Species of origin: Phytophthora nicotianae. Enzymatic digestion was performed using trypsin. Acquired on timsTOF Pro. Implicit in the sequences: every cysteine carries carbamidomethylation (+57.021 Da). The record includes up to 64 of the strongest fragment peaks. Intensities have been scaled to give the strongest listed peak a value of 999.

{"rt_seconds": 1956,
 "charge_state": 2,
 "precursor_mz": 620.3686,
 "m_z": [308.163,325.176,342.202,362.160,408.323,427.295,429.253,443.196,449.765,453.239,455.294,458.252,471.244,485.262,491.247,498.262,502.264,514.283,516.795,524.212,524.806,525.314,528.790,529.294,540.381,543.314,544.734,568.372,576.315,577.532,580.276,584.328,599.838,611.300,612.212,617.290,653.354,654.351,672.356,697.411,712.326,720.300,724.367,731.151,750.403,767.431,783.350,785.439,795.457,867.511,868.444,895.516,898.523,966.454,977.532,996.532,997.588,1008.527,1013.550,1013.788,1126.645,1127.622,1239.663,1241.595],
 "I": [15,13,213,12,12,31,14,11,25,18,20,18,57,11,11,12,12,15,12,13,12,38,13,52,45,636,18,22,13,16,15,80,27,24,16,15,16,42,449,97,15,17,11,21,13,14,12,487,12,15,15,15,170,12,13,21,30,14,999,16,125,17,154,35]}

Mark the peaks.
543.314 -> y5+ | 672.356 -> y6+ +E | 785.439 -> y7+ +L | 898.523 -> y8+ +L | 449.765 -> y8++ | 1013.550 -> y9+ +D | 342.202 -> b3+ +ILD | 568.372 -> b5+ +LL | 697.411 -> b6+ +E | 654.351 -> y6-H2O+ | 767.431 -> y7-H2O+ | 996.532 -> y9-NH3+ | 471.244 -> internal DLLE

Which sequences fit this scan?
ILDLLEPPTTK (confident)